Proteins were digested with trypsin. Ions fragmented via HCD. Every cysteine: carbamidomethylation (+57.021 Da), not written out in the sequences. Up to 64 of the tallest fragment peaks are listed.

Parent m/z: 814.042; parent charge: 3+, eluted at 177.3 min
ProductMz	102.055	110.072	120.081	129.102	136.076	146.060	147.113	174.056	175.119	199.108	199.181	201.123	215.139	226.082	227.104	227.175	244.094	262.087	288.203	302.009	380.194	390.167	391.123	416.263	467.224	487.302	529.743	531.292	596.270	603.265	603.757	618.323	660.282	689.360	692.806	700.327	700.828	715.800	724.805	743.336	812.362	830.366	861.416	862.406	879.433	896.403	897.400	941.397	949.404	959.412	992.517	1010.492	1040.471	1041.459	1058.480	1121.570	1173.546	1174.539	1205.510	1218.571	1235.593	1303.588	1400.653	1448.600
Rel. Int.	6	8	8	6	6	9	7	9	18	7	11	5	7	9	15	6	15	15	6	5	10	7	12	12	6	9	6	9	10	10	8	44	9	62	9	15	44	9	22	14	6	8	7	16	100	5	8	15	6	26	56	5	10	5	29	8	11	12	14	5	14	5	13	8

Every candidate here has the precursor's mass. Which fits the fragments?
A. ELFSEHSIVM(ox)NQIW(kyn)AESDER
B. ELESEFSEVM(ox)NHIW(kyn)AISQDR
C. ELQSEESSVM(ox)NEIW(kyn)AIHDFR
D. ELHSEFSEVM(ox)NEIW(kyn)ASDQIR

It is D, ELHSEFSEVM(ox)NEIW(kyn)ASDQIR.

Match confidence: 90%
Assigned peaks:
a1: 102.055
imm(H): 110.072
imm(F): 120.081
y1: 175.119
a2: 215.139
internal-NE-H2O: 226.082
internal-NE: 244.094
internal-M(ox)N: 262.087
y2: 288.203
b3: 380.194
y3: 416.263
b4: 467.224
b9++: 529.743
y4: 531.292
b5: 596.270
b10++: 603.265
y5: 618.323
b11++: 660.282
y6: 689.360
b12-H2O++: 715.800
b12++: 724.805
b6: 743.336
b7-H2O: 812.362
b7: 830.366
y7-H2O: 861.416
y7-NH3: 862.406
y7: 879.433
b8-H2O: 941.397
b8: 959.412
y8: 992.517
b9-H2O: 1040.471
b9: 1058.480
y9: 1121.570
b10: 1205.510
y10-NH3: 1218.571
y10: 1235.593
b12: 1448.600